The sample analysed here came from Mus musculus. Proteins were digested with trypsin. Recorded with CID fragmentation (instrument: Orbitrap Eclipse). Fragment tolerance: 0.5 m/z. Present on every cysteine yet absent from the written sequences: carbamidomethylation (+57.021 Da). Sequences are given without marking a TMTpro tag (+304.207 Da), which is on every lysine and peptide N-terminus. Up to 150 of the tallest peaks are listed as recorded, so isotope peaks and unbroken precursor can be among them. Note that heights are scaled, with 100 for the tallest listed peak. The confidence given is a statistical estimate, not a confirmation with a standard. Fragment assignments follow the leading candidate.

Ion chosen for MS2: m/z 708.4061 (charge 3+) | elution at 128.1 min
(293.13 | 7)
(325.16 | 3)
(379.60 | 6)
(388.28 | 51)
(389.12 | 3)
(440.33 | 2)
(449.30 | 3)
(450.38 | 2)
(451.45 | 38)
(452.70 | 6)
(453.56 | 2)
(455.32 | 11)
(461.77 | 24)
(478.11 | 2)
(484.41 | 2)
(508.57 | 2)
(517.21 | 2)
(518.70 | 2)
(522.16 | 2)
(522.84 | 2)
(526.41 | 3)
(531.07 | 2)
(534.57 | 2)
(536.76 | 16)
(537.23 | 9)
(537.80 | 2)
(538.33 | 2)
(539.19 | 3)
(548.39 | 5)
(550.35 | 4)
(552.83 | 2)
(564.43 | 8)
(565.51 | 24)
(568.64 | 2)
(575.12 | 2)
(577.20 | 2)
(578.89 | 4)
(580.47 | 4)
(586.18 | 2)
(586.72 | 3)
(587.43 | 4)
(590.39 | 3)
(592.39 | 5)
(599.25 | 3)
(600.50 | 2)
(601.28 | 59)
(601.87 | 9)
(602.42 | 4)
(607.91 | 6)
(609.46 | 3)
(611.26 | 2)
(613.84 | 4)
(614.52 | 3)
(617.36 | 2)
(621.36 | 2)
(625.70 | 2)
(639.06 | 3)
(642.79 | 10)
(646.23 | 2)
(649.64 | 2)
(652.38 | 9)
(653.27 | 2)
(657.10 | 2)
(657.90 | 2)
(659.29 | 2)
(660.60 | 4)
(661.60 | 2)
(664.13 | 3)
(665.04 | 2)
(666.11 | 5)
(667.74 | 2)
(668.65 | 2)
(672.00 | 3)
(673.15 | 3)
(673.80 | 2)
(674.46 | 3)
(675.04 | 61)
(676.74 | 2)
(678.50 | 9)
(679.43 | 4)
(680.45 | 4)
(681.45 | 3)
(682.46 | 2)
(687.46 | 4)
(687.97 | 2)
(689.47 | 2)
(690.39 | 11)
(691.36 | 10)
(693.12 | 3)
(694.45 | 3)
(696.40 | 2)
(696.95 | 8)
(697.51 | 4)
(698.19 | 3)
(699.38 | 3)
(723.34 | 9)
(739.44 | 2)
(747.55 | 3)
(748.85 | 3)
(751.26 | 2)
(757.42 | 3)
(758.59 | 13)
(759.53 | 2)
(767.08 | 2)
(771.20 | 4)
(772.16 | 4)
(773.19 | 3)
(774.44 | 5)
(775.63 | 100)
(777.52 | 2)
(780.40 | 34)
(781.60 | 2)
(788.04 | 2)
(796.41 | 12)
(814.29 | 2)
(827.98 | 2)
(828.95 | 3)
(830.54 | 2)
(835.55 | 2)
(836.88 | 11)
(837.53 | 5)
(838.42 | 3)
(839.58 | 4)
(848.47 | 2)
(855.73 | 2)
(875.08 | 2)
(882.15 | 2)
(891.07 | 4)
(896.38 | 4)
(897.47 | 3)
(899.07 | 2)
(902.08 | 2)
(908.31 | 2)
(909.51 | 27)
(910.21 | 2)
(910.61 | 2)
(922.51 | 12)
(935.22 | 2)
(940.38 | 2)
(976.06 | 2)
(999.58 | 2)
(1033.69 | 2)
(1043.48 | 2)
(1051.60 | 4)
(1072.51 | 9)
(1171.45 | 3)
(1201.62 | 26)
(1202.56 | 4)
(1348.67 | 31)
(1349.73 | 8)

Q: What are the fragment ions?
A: 451.45 is y1 +K | 565.51 is y2 +N | 678.50 is y3 +L | 775.63 is y4 +P | 388.28 is y4++ | 922.51 is y5 +F | 461.77 is y5++ | 1051.60 is y6 +E | 526.41 is y6++ | 607.91 is y7++ +Y | 652.38 is b3 +SFL | 796.41 is b5 +SG | 909.51 is b6 +L | 455.32 is b6++ | 1072.51 is b7 +Y | 536.76 is b7++ | 1201.62 is b8 +E | 601.28 is b8++ | 1348.67 is b9 +F | 675.04 is b9++ | 723.34 is b10++ +P | 780.40 is b11++ +L | 836.88 is b12++ +N | 757.42 is y4-H2O | 653.27 is b3 M+1 | 679.43 is y3 M+1 | 1202.56 is b8 M+1 | 1349.73 is b9 M+1

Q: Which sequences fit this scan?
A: SFLSGLYEFPLNK (99%)

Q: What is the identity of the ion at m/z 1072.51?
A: The peak at m/z 1072.51 is assigned to b7, which represents the first 7 residues (SFLSGLY), charge 1+.

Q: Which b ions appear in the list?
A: b3, b5, b6, b7, b8, b9, b10, b11 and b12.